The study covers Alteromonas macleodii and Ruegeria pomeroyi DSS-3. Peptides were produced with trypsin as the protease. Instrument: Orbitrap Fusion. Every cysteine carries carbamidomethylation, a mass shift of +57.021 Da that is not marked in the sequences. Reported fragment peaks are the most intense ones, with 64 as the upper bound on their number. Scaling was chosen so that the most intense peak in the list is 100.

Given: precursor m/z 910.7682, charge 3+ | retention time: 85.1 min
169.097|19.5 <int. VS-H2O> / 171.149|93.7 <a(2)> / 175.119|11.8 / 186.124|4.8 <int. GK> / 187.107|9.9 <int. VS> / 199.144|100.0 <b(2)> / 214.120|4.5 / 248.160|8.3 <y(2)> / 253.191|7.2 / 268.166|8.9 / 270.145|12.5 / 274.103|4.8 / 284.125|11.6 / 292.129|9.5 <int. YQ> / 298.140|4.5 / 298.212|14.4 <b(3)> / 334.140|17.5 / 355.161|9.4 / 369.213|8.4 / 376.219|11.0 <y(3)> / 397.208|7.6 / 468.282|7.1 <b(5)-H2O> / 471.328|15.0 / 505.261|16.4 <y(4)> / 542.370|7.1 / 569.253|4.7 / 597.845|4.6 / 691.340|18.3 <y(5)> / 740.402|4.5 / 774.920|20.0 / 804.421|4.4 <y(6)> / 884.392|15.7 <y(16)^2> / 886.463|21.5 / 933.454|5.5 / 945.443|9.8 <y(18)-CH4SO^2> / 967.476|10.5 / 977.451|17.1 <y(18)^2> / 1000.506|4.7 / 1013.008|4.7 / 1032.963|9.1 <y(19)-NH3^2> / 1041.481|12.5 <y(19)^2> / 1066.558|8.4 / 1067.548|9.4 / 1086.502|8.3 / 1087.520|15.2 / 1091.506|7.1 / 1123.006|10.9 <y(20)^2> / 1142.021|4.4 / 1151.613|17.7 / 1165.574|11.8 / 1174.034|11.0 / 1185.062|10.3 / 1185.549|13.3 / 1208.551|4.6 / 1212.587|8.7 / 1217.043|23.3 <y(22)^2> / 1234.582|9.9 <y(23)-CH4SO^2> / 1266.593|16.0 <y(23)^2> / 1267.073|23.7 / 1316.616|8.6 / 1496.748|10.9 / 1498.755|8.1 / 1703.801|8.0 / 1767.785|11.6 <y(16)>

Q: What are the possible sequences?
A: VVVSTYQSVSGAGKDGM(+15.99)DELWEQTK
Reliability: 0.99

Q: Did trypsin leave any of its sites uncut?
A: n = 1; after K14.